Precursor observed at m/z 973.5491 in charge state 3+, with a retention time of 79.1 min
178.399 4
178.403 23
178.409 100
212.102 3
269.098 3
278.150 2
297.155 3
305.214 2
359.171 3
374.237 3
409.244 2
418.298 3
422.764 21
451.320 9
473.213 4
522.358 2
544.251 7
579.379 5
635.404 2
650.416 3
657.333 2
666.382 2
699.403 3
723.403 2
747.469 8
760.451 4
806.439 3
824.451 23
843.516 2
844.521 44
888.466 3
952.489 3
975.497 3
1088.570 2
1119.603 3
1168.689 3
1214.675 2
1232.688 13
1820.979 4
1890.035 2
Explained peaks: internal PN = 212.102, internal PAGA = 297.155, cleaved tag = 305.214, internal PNF = 359.171, y_5(2+) = 374.237, internal PPTL = 409.244, y_6(2+) = 422.764, y_1 = 451.320, internal PNFN = 473.213, y_2 = 522.358, internal PNFNA = 544.251, y_3 = 579.379, y_4 = 650.416, internal PNFNAL = 657.333, b_3 = 666.382, b_4 = 723.403, y_5 = 747.469, b_5-CH4SO = 760.451, b_5-H2O = 806.439, b_5 = 824.451, y_6 = 844.521, b_8 = 1119.603, b_9-CH4SO = 1168.689, b_9-H2O = 1214.675, b_9 = 1232.688
Peptide call: (tmtpro)-M(ox)TLGTPPTLPNFNALSVPPAGAK(tmtpro)
Confidence: secure, 99%
Elemental formula: C120[13C]14H218N28[15N]4O37S; Mass error: +0.8 ppm; Explained intensity: 52%; Cleavages seen: 11 of 22; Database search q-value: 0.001; Precursor neutral mass: 2917.625 Da

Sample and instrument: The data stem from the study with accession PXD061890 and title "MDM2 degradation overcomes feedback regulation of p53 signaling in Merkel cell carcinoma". The sample was taken from Homo sapiens. Protein digestion was performed with trypsin. Spectra were acquired by HCD fragmentation; the instrument was Orbitrap Fusion Lumos.